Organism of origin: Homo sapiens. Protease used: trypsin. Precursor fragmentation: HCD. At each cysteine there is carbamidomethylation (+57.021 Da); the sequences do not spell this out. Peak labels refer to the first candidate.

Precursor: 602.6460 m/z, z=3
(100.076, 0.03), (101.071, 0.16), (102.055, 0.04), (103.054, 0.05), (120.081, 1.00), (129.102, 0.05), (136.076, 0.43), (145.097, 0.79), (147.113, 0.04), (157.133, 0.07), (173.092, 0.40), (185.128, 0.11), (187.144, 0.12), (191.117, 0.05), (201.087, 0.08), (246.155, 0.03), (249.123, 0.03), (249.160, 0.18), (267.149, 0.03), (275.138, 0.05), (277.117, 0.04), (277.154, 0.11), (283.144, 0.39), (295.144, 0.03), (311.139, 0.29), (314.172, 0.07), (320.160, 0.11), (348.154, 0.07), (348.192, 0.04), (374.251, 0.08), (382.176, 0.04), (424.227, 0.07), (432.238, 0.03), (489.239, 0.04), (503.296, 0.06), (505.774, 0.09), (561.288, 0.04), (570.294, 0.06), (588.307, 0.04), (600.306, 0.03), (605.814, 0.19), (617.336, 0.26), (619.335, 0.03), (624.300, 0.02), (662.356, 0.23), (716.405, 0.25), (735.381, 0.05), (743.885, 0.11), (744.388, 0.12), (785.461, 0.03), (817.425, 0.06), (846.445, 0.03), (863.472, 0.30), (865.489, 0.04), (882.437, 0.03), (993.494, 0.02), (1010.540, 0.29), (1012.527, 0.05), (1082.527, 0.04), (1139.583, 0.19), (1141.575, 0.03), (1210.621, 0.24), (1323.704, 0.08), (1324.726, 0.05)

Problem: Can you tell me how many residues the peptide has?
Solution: 15 residues long.

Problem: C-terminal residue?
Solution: K, that is, lysine.

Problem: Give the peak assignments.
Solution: y1 at 147.113; y3 at 374.251; y4 at 503.296; y5 at 617.336; y6 at 716.405; y7 at 863.472; y7++ at 432.238; y8 at 1010.540; y8++ at 505.774; y9 at 1139.583; y9++ at 570.294; y10 at 1210.621; y10++ at 605.814; y11 at 1323.704; y11++ at 662.356; y12++ at 743.885; y13++ at 817.425; b2 at 173.092; b3 at 320.160; y1-H2O at 129.102; y5-NH3 at 600.306; y7-NH3 at 846.445; y9-H2O++ at 561.288; y12-NH3++ at 735.381; a2 at 145.097; int(LA-CO) at 157.133; int(LA) at 185.128; int(AE) at 201.087; int(EF-CO) at 249.123; int(YL-CO) at 249.160; int(FF-CO) at 267.149; int(EF) at 277.117; int(YL) at 277.154; int(FY-CO) at 283.144; int(FF) at 295.144; int(FY) at 311.139; int(LAE) at 314.172; int(AEF) at 348.154; int(YLA) at 348.192; int(AFY) at 382.176; immonium E at 102.055; immonium F at 120.081; immonium Y at 136.076; y12++ iso1 at 744.388

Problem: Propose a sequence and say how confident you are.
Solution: TAFYLAEFFVNEARK
Confidence in the match: high, 99%
Alternative assignments: nothing close

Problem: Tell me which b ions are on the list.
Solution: b2 and b3.